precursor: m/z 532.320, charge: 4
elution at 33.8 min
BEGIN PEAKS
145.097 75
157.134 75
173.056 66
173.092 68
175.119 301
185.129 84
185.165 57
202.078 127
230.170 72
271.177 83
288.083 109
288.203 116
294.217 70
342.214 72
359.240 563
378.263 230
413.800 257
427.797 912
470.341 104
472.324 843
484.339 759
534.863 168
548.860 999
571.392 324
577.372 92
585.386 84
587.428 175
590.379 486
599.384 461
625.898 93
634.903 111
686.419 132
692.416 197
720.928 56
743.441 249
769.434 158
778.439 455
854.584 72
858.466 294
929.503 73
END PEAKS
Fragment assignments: 175.12 is y1, 288.20 is y2, 359.24 is y3, 472.32 is y4, 571.39 is y5, 686.42 is y6, 743.44 is y7, 858.47 is y8, 929.50 is y9, 587.43 is b1, 294.22 is b1²⁺, 378.26 is b3²⁺, 854.58 is b4, 427.80 is b4²⁺, 484.34 is b5²⁺, 548.86 is b6²⁺, 599.38 is b7²⁺, 634.90 is b8²⁺, 692.42 is b9²⁺, 720.93 is b10²⁺, 778.44 is b11²⁺, 271.18 is y2-NH3, 342.21 is y3-NH3, 590.38 is b7-H2O²⁺, 625.90 is b8-H2O²⁺, 769.43 is b11-H2O²⁺, 145.10 is TA-CO internal, 157.13 is IA-CO internal, 173.06 is DG internal, 173.09 is TA internal, 185.13 is IA internal, 288.08 is DGD internal, 230.17 is whole tag
Assignment: (tmt)-K(tmt)PAVLETADGDVIAIR [99%]
Calculated mass: 2125.2512 Da | Matched intensity: 91% | From protein: Dihydrolipoamide acetyltransferase component of pyruvate dehydrogenase complex (EG352_04380, A0AAD0YYC0) | Order not fixed by the main ion series: P2-A3

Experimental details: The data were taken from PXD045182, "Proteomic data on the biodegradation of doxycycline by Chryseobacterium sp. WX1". The origin of the sample is Chryseobacterium sp. P567. Conditions of this sample: strain: WX1; material: cells; time: 24 h; medium: doxycycline degradation medium. Peptides were generated by digestion with trypsin. The mass spectrometer used was Orbitrap Exploris 480, with HCD as the fragmentation method.